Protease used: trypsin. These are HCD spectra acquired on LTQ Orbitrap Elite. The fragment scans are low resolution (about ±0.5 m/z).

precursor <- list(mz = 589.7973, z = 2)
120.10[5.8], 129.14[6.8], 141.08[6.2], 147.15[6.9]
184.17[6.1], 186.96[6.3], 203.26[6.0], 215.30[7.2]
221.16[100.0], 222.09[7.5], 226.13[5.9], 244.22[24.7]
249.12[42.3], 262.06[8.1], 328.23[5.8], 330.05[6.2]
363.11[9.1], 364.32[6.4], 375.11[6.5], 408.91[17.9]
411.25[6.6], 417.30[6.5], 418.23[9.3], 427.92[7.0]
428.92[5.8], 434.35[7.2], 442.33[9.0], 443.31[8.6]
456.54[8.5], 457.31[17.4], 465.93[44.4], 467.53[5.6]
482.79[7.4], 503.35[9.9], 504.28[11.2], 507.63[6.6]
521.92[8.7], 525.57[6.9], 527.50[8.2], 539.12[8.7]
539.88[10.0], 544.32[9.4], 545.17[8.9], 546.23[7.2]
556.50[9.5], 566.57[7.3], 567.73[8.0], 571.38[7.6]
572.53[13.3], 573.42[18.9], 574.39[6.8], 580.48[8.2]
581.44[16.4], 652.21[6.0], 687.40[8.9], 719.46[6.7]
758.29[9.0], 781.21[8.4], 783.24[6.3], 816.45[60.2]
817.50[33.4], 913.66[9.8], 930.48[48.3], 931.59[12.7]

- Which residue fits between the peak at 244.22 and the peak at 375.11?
  The residue matching the gap of 130.89 is methionine (M), residue mass 131.04.

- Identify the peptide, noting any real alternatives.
  TFNPTDKMPK
Probability: 99%

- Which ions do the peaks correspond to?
  120.10 imm(F)
129.14 y1-18
147.15 y1
221.16 a2
226.13 y2-18
244.22 y2
249.12 b2
363.11 b3
375.11 y3
408.91 y7^2+
442.33 b4-18
465.93 y8^2+
503.35 y4
544.32 b5-17
719.46 y6
816.45 y7
817.50 y7 isotope
930.48 y8
931.59 y8 isotope

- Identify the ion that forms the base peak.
  m/z: 221.16 | Ion: a2 | Description: the first 2 residues (TF), charge 1+, minus CO

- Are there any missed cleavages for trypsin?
  1 in total, after K7.

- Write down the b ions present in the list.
  b2 and b3.